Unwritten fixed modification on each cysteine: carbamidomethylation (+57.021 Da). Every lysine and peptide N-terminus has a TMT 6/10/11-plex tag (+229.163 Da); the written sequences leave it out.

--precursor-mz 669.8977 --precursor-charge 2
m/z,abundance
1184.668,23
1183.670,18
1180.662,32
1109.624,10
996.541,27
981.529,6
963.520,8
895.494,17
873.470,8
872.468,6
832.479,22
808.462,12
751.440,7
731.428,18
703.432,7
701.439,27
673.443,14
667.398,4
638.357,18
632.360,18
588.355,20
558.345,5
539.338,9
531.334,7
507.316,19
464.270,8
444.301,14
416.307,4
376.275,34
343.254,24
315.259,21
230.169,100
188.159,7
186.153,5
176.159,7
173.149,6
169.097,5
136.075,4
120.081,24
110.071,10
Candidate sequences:
- LTSGLMMK	secure
Modified residues: only the fixed ones
Intensity explained: 62%
Cleavages seen: 7 of 7
Assignments:
| m/z | ion |
|---|---|
| 230.169 | intact tag |
| 376.275 | y1 |
| 996.541 | y7 |
| 701.439 | b5 |
| 343.254 | b1 |
| 832.479 | b6 |
| 315.259 | a1 |
| 588.355 | b4 |
| 507.316 | y2 |
| 638.357 | y3 |
| 895.494 | y6 |
| 444.301 | b2 |
| 673.443 | a5 |
| 808.462 | y5 |
| 963.520 | b7 |
| 531.334 | b3 |
| 751.440 | y4 |
| 416.307 | a2 |

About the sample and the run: The sample was prepared from Drosophila melanogaster. Experimental condition: material: embryos; time: 18-24 h after egg laying; extract: anti-HA immunoprecipitation; mixed conditions: BRWD3-HA IP and Oregon-R control IP, 3 replicates each. The protein sample was treated with trypsin for digestion. The fragmentation method was HCD, and the measurements were made on Orbitrap Fusion.